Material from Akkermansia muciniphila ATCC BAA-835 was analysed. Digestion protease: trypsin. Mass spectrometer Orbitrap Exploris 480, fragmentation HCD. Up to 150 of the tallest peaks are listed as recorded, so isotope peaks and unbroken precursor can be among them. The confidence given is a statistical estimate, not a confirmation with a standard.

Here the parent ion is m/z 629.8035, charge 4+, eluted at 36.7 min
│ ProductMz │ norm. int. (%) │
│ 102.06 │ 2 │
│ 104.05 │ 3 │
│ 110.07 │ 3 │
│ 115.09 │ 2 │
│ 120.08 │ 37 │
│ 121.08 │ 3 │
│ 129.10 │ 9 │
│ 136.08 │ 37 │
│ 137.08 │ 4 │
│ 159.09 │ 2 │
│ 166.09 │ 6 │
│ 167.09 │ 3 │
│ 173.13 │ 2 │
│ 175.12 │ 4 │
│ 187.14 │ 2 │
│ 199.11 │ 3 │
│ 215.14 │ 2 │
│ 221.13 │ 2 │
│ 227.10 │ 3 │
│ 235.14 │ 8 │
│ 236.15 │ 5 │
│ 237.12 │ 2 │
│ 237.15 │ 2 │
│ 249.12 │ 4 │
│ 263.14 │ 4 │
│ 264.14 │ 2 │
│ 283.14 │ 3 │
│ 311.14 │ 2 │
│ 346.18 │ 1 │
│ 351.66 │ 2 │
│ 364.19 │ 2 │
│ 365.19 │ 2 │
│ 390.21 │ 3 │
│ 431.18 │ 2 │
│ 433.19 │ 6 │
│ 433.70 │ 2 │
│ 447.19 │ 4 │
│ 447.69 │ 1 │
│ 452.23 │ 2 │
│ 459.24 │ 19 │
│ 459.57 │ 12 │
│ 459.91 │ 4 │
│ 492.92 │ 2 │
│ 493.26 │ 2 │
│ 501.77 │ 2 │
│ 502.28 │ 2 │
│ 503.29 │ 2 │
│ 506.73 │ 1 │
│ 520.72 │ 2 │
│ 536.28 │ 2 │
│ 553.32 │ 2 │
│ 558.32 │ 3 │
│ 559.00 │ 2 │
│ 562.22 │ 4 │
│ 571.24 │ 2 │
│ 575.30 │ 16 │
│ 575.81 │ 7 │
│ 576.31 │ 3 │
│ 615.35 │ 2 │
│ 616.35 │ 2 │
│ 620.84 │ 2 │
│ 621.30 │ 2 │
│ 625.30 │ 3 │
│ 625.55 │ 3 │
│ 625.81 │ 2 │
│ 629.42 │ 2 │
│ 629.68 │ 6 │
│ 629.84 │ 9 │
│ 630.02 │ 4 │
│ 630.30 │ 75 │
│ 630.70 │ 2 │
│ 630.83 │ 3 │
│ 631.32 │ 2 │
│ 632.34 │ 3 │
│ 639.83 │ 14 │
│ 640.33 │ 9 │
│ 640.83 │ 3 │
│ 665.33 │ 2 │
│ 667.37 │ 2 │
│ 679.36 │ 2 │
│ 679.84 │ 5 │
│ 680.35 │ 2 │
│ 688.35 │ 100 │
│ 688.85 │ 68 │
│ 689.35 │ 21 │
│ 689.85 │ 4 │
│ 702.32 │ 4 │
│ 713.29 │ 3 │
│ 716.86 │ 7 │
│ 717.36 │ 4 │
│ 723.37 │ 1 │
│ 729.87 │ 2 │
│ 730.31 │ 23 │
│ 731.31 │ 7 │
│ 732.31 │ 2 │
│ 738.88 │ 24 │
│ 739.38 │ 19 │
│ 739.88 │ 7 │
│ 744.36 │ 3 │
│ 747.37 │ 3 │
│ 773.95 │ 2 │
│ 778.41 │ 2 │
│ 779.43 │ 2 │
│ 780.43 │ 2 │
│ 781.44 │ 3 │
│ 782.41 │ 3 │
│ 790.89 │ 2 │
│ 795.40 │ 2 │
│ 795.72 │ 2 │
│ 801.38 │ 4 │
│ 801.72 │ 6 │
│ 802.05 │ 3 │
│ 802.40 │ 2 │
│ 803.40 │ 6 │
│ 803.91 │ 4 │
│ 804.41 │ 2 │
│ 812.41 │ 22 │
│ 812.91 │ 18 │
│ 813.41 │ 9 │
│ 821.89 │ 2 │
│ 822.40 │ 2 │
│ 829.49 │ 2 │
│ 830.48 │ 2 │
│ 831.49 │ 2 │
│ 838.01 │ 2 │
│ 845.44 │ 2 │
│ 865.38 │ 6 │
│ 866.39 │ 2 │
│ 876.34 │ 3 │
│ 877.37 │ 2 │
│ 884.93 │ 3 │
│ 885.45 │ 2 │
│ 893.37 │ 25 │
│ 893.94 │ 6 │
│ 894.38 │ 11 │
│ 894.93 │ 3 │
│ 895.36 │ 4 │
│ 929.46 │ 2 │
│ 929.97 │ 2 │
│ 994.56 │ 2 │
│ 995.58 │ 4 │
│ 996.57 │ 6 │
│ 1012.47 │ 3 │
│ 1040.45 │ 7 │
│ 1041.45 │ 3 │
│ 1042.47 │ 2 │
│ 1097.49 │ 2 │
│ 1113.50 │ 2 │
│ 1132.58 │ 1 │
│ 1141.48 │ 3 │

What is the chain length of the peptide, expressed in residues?
A total of 22 residues.

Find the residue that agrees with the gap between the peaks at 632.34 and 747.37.
gap=115.03; residue=aspartate (D); residue mass=115.03

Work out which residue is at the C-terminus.
Arginine, i.e. R.

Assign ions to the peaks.
E immonium 102.06
M immonium 104.05
F immonium 120.08
F immonium M+1 121.08
Y immonium 136.08
Y immonium M+1 137.08
y1 175.12
internal TP 199.11
internal FT-28 221.13
internal PE 227.10
internal FT 249.12
internal YF-28 283.14
internal YF 311.14
internal FTP 346.18
y4 390.21
b4 431.18
b8(2+) 447.19
b8(2+) M+1 447.69
y8(2+) 452.23
y12(3+) 459.24
y12(3+) M+1 459.57
y12(3+) M+2 459.91
y13(3+) 492.92
y13(3+) M+1 493.26
y9(2+) 501.77
y5 503.29
b9(2+) 520.72
b5 562.22
b10(2+) 571.24
y10(2+) 575.30
y10(2+) M+1 575.81
y10(2+) M+2 576.31
prec-18(4+) 625.30
prec-17(4+) 625.55
y6 632.34
y11(2+) 639.83
y11(2+) M+1 640.33
y11(2+) M+2 640.83
y12-17(2+) 679.84
y12-17(2+) M+1 680.35
y12(2+) 688.35
y12(2+) M+1 688.85
y12(2+) M+2 689.35
y12(2+) M+3 689.85
a7 702.32
b7-17 713.29
y13-18(2+) 729.87
b7 730.31
b7 M+1 731.31
y13(2+) 738.88
y13(2+) M+1 739.38
y13(2+) M+2 739.88
y7 747.37
y21(3+) 801.38
y21(3+) M+1 801.72
y21(3+) M+2 802.05
y14-18(2+) 803.40
y14-18(2+) M+1 803.91
y14-18(2+) M+2 804.41
y14(2+) 812.41
y14(2+) M+1 812.91
y14(2+) M+2 813.41
a8 865.38
a8 M+1 866.39
b8-17 876.34
y15-18(2+) 884.93
y8-18 885.45
b8 893.37
y15(2+) 893.94
b8 M+1 894.38
y16(2+) 929.46
y16(2+) M+1 929.97
b9 1040.45
b9 M+1 1041.45
a10 1113.50
y10-17 1132.58
b10 1141.48

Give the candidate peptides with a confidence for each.
NGCRMPAYFTPEFVRDEIASGR
Posterior probability: 0.99
Not ruled out: -

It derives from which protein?
Phosphomethylpyrimidine synthase (thiC, B2UN46), residues 194 to 215.

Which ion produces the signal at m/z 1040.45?
m/z 1040.45, ion b9, the first 9 residues (NGCRMPAYF), charge 1+.

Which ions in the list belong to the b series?
b4, b5, b7, b8, b9 and b10.

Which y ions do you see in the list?
y1, y4, y5, y6, y7, y8, y9, y10, y11, y12, y13, y14, y15, y16 and y21.